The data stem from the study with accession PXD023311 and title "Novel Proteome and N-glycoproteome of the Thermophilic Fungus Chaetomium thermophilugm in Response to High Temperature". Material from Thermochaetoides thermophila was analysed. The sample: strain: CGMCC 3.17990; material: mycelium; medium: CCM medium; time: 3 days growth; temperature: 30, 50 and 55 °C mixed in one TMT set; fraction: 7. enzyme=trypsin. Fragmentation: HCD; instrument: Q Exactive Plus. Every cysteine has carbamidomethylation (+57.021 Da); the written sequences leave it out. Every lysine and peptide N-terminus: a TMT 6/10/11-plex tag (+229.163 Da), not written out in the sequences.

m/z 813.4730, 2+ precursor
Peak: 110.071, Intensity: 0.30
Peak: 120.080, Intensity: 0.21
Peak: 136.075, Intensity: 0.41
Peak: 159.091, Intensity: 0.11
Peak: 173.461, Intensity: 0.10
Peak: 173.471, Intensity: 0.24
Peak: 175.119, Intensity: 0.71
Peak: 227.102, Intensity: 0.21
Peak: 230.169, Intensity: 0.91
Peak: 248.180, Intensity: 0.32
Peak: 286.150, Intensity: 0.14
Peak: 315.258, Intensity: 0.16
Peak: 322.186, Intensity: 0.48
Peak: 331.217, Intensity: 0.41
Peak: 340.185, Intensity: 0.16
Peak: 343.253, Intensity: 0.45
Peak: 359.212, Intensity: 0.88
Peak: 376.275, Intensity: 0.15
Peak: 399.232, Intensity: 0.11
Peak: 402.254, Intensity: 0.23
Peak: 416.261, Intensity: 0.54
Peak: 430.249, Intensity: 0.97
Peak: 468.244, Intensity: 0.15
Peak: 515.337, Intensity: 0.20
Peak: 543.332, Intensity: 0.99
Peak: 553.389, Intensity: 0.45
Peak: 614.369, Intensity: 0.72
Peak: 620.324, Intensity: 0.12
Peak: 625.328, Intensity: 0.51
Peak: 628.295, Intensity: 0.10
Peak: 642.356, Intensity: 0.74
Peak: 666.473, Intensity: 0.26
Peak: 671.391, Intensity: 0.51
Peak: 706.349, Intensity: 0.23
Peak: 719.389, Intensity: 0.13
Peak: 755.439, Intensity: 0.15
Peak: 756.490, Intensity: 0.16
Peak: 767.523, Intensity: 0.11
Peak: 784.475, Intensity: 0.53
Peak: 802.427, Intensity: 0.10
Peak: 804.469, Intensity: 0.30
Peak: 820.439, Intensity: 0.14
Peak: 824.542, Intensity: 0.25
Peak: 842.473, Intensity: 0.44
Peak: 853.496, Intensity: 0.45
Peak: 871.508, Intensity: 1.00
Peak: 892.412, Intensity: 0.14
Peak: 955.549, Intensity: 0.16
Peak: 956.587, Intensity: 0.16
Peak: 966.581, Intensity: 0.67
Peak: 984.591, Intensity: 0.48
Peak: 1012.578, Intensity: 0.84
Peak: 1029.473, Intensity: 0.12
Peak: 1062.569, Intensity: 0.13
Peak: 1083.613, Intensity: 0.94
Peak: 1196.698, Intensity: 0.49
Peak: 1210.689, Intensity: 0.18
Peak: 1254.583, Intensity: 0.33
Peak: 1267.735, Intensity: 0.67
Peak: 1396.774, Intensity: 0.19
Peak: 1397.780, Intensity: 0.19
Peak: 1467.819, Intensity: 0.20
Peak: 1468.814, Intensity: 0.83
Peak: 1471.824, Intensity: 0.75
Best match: EALAGLSIPELQR (firm)
Modifications: only the fixed ones | Precursor error: -2.3 ppm | Bond coverage: 10 of 12
Fragment matches:
y(1) 175.119
int PE 227.102
tag ion 230.169
y(2)-NH3 286.150
a(1) 331.217
int IPE 340.185
b(1) 359.212
y(3)-NH3 399.232
a(2) 402.254
y(3) 416.261
b(2) 430.249
int PELQ 468.244
a(3) 515.337
b(3) 543.332
b(4) 614.369
y(5)-NH3 625.328
y(5) 642.356
b(5) 671.391
y(6) 755.439
b(6) 784.475
p-H2O(2+) 804.469
y(7) 842.473
b(7)-H2O 853.496
b(7) 871.508
y(8) 955.549
b(8)-H2O 966.581
b(8) 984.591
y(9) 1012.578
y(10) 1083.613
y(11) 1196.698
b(10) 1210.689
y(12) 1267.735